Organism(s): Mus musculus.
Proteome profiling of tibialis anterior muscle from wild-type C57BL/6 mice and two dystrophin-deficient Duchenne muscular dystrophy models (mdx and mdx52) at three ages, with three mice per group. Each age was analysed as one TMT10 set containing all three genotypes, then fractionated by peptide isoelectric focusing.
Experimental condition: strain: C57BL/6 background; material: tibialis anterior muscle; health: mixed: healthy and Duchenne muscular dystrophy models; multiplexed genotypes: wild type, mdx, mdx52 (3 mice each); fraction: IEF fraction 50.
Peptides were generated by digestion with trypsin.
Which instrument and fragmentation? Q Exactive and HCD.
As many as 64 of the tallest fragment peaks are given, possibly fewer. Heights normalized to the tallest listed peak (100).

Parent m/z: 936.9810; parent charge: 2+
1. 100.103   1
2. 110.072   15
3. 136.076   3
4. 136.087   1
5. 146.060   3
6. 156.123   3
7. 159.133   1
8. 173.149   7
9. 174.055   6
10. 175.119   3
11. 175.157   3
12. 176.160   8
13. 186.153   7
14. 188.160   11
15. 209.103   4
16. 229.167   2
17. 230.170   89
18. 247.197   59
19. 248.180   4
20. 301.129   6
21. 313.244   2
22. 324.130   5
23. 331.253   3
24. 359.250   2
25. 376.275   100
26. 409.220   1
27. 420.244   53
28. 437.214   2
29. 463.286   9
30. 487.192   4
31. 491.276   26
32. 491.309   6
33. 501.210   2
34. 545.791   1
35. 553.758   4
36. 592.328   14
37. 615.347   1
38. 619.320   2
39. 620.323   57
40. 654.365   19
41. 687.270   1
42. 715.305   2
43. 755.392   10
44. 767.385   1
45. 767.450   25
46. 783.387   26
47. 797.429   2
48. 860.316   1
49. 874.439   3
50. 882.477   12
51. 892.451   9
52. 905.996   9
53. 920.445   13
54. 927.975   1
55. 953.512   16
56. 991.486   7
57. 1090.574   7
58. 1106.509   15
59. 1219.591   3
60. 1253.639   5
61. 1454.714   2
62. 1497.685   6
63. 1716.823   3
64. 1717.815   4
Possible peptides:
1. [+229.1629]-W[+3.9949]AEYHADIYDK[+229.1629] (prob. 0.90)
PTMs: a TMT 6/10/11-plex tag on the N-terminus, oxidation to kynurenine on W1 and a TMT 6/10/11-plex tag on K11; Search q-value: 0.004; Taxon: Mus musculus; Precursor neutral mass: 1871.947 Da
Fragment matches: {"y1+": 376.275, "y3+": 654.365, "y4+": 767.450, "y5+": 882.477, "y6+": 953.512, "y7+": 1090.574, "y7++": 545.791, "y8+": 1253.639, "b1+": 420.244, "b3+": 620.323, "b4+": 783.387, "b5+": 920.445, "b6+": 991.486, "b7+": 1106.509, "b7++": 553.758, "b8+": 1219.591, "b10+": 1497.685, "y1-NH3+": 359.250, "a2+": 463.286, "a3+": 592.328, "a4+": 755.392, "a5+": 892.451, "parent-H2O++": 927.975, "int HA": 209.103, "int YH": 301.129, "int HAD": 324.130, "int HADI": 437.214, "int YHAD": 487.192, "int AEYH": 501.210, "Imm-H": 110.072, "Imm-Y": 136.076, "intact tag": 230.170}